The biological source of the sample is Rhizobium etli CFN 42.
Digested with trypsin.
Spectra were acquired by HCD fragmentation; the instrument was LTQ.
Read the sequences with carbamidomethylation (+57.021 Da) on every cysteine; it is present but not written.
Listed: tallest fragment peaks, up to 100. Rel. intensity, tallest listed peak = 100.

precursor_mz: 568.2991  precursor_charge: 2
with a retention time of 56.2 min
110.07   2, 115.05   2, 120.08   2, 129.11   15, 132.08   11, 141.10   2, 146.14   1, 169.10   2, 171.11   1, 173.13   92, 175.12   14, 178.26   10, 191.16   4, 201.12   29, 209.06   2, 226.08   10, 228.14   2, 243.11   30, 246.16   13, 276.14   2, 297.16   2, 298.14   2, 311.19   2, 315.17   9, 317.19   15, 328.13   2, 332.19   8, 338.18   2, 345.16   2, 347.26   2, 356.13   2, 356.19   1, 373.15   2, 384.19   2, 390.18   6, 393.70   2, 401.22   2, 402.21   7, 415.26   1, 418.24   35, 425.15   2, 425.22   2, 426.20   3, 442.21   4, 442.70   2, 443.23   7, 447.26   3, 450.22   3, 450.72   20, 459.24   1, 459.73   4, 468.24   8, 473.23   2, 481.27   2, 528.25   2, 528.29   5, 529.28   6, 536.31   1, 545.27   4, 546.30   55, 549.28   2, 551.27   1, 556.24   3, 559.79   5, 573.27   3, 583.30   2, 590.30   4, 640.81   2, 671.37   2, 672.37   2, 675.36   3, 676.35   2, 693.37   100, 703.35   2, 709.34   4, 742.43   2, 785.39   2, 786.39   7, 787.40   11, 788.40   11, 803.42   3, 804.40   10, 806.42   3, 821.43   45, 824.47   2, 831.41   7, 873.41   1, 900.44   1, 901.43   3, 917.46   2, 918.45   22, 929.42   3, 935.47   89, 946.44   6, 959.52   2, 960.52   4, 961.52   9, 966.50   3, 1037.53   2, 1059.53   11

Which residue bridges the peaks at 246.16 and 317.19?
The spacing comes out at 71.03. That corresponds to alanine (A), residue mass 71.04.

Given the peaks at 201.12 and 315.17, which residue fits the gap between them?
Observed difference: 114.05. Matching residue: asparagine (N). Residue mass: 114.04.

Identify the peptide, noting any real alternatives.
{"SLNQFQTAAR": "99%"}

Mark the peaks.
- 120.08: immonium F
- 173.13: a2
- 175.12: y1
- 201.12: b2
- 228.14: internal-LN
- 243.11: internal-NQ
- 246.16: y2
- 276.14: internal-QF
- 297.16: b3-H2O
- 298.14: b3-NH3
- 315.17: b3
- 317.19: y3
- 338.18: y6-H2O²⁺
- 356.19: internal-LNQ
- 390.18: internal-NQF
- 401.22: y4-NH3
- 402.21: y7-H2O²⁺
- 418.24: y4
- 425.22: b4-H2O
- 426.20: b4-NH3
- 443.23: b4
- 459.24: y8-H2O²⁺
- 459.73: y8-NH3²⁺
- 468.24: y8²⁺
- 528.29: y5-H2O
- 529.28: y5-NH3
- 546.30: y5
- 559.79: precursor-NH3²⁺
- 573.27: b5-NH3
- 590.30: b5
- 675.36: y6-H2O
- 676.35: y6-NH3
- 693.37: y6
- 803.42: y7-H2O
- 804.40: y7-NH3
- 821.43: y7
- 873.41: b8-NH3
- 917.46: y8-H2O
- 918.45: y8-NH3
- 935.47: y8